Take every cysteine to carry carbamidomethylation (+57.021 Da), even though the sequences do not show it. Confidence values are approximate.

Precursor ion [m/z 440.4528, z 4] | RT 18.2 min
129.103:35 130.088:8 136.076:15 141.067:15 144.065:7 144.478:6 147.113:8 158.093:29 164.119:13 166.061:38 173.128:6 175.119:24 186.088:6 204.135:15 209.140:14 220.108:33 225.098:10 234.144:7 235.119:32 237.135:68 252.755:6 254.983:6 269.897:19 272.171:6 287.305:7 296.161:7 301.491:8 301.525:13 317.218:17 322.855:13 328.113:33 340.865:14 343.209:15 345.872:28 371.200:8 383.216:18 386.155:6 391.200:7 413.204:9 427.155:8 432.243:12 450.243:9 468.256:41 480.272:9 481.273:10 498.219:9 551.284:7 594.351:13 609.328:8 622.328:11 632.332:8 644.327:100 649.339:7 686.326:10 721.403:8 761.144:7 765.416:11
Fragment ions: 147.113: y1 +K, 234.144: y2 +S, 371.200: y3 +H, 468.256: y4 +P, 686.326: y6 +AM(+15.99), 186.088: b2 +NA, 129.103: y1-H2O, 130.088: y1-NH3, 450.243: y4-H2O, 622.328: y6-CH4SO, 721.403: y7-CH4SO, 158.093: a2, 136.076: immonium Y
Top candidate: NANSAYHDTVAM(+15.99)PHSK (90%)
PTMs: oxidation on M12
Calculated monoisotopic mass: 1757.7791 Da
Backbone bonds with an ion: 6 of 15
Stretches of unproven order: N1-A2, N3-V10, A11-M12

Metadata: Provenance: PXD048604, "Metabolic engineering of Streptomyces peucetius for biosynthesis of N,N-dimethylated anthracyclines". Biological source: Streptomyces peucetius subsp. caesius. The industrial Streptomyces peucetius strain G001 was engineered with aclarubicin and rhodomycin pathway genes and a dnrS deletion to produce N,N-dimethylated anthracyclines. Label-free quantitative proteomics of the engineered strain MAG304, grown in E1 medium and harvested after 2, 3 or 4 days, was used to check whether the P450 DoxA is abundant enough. Proteins were cut into peptides with trypsin. Spectra were acquired by HCD fragmentation; the instrument was Q Exactive HF.